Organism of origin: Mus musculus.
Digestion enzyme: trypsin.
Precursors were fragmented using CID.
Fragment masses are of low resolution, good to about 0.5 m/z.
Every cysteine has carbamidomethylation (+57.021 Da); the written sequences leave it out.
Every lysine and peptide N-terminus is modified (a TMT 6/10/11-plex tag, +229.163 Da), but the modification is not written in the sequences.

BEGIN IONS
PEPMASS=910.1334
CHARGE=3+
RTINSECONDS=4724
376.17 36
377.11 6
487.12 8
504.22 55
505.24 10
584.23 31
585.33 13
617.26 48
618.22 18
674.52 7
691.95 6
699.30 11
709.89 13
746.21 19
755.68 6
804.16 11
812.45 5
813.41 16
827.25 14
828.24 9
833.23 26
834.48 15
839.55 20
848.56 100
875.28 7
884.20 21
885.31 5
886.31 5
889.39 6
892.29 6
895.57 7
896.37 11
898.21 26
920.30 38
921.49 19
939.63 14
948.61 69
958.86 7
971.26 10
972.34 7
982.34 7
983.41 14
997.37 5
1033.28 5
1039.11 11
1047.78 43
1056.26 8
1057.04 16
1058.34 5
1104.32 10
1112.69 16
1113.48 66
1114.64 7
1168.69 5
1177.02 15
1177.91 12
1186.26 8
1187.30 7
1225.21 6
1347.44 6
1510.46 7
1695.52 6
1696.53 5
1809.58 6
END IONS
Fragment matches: y1 +K at 376.17 | y2 +Q at 504.22 | y3 +L at 617.26 | y4 +E at 746.21 | y5 +S at 833.23 | y6 +S at 920.30 | y7 +L at 1033.28 | y10^2 +YDA at 691.95 | b3 +QLL at 584.23 | b4 +D at 699.30 | b5 +Q at 827.25 | b6 +G at 884.20 | b7 +S at 971.26 | b8 +S at 1058.34 | b11^2 +QCY at 755.68 | b13 +DA at 1695.52 | b13^2 at 848.56 | b15^2 +LS at 948.61 | b17^2 +SE at 1056.26 | b18^2 +L at 1113.48 | y2-NH3 at 487.12 | b17-H2O^2 at 1047.78 | b12-H2O^2 or b12-NH3^2 at 804.16 | b14-NH3^2 or b14-H2O^2 at 896.37 | b16-NH3^2 or b16-H2O^2 at 983.41 | y8 or b18-H2O^2 at 1104.32 | b19^2 or y19-H2O^2 at 1177.02 | y19^2 or b9 at 1186.26 | y1 iso1 at 377.11 | y2 iso1 at 505.24 | b3 iso1 at 585.33 | y3 iso1 at 618.22 | b5 iso1 at 828.24 | b6 iso1 at 885.31 | y6 iso1 at 921.49 | b7 iso1 at 972.34 | b13 iso1 at 1696.53
Best match: QLLDQGSSQCYDALSSELQK (99%)
Monoisotopic mass: 2727.3791 Da; Error: -0.3 ppm; Matched intensity: 75%; Bond coverage: 15 of 19; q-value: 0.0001; Protein match: Dihydroxyacetone phosphate acyltransferase (Gnpat, P98192); Position in protein: 608-627; Precursor neutral mass: 2727.378 Da; Residues whose order the peaks leave open: Q1-L3, Q9-C10, D12-A13